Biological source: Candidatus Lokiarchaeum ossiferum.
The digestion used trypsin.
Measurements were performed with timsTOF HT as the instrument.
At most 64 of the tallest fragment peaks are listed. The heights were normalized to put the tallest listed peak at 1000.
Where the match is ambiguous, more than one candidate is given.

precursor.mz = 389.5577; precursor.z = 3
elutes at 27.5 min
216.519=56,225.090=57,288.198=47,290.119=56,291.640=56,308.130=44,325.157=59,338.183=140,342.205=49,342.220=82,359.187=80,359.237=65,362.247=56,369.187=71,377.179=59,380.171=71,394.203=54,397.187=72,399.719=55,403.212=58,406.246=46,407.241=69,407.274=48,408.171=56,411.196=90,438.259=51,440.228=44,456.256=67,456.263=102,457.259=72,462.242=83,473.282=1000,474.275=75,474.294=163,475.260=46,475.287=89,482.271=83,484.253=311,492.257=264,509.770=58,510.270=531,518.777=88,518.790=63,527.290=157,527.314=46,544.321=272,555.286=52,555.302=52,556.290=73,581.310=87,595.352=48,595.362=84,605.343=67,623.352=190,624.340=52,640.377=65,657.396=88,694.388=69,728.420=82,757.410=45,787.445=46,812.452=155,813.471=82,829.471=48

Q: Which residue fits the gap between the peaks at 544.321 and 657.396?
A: The spacing of 113.075 matches leucine or isoleucine (L/I), whose residue mass is 113.084.

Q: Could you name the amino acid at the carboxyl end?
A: R, that is, arginine.

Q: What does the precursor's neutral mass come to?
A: 1165.651 Da, from (m/z − 1.00728) × 3.

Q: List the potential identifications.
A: ISHTALANAIR [near certain]

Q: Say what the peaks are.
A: 473.282 y4 | 510.270 b5 | 544.321 y5 | 492.257 b5-H2O | 623.352 b6 | 527.290 y10++ | 812.452 y8-NH3 | 338.183 b3 | 518.777 y10-NH3++ | 657.396 y6 | 482.271 a5 | 342.220 y3-NH3 | 694.388 b7 | 605.343 b6-H2O | 456.256 y4-NH3 | 640.377 y6-NH3 | 359.237 y3 | 595.352 a6 | 288.198 y2 | 406.246 y8-H2O++ | 475.260 y9-NH3++

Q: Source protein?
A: Large ribosomal subunit protein eL34 (rpl34e, A0ABY6HPX8), residues 72 to 82.